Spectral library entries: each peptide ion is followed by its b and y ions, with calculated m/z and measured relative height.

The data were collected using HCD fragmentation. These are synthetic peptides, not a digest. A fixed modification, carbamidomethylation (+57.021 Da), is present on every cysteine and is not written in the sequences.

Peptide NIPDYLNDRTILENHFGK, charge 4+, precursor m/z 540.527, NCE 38
147.113:0.571 "y1"
204.134:0.663 "y2"
228.134:0.531 "b2"
244.634:0.031 "y4++"
351.203:1.000 "y3"
488.262:0.245 "y4"
602.305:0.235 "y5"
607.836:0.122 "y10++"
665.349:0.071 "y11++"
722.371:0.347 "y12++"
731.347:0.143 "y6"
778.913:0.439 "y13++"
779.399:0.377 "b13++"
844.431:0.224 "y7"
860.444:0.428 "y14++"
917.958:0.510 "y15++"

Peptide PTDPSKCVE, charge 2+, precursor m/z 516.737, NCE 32
148.060:0.190 "y1"
199.108:0.280 "b2"
247.129:0.070 "y2"
314.135:0.400 "b3"
360.173:0.060 "y6++"
393.676:0.270 "b7++"
443.210:0.110 "b8++"
535.254:0.060 "y4"
626.314:0.130 "b6"
719.339:1.000 "y6"
786.345:0.060 "b7"
834.366:0.360 "y7"
935.414:0.290 "y8"

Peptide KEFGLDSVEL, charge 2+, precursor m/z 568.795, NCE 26
132.102:0.480 "y1"
258.145:0.030 "b2"
261.145:0.230 "y2"
360.213:0.020 "y3"
389.193:0.070 "b7++"
405.213:0.040 "b3"
438.727:0.030 "b8++"
462.235:0.020 "b4"
503.248:0.070 "b9++"
562.272:0.020 "y5"
575.319:0.180 "b5"
690.346:0.150 "b6"
777.378:0.400 "b7"
876.446:1.000 "b8"
879.446:0.010 "y8"
1005.489:0.870 "b9"

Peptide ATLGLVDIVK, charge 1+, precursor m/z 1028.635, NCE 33
147.113:0.140 "y1"
173.092:0.050 "b2"
246.181:0.180 "y2"
286.176:0.030 "b3"
343.198:0.670 "b4"
359.265:0.300 "y3"
456.282:0.740 "b5"
474.292:0.790 "y4"
555.350:0.340 "b6"
573.361:0.440 "y5"
670.377:1.000 "b7"
686.445:0.120 "y6"
743.466:0.280 "y7"
783.461:0.270 "b8"
856.550:0.150 "y8"
882.529:0.080 "b9"
957.598:0.040 "y9"

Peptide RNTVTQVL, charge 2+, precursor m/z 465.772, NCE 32
132.102:0.170 "y1"
231.170:0.120 "y2"
236.137:0.040 "b4++"
271.151:0.010 "b2"
286.661:0.050 "b5++"
350.690:0.010 "b6++"
372.199:0.120 "b3"
471.267:0.270 "b4"
572.315:0.170 "b5"
700.374:1.000 "b6"
799.442:0.130 "b7"

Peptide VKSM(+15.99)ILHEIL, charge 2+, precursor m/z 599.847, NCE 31
132.102:0.210 "y1"
228.171:0.190 "b2"
245.186:0.140 "y2"
315.203:0.030 "b3"
413.236:0.430 "b7++"
462.238:0.020 "b4"
477.758:1.000 "b8++"
511.287:0.210 "y4"
534.299:0.220 "b9++"
550.313:0.150 "y9++"
575.322:0.050 "b5"
624.372:0.060 "y5"
688.406:0.120 "b6"
825.465:0.140 "b7"
884.491:0.040 "y7"
954.508:0.230 "b8"
971.523:0.350 "y8"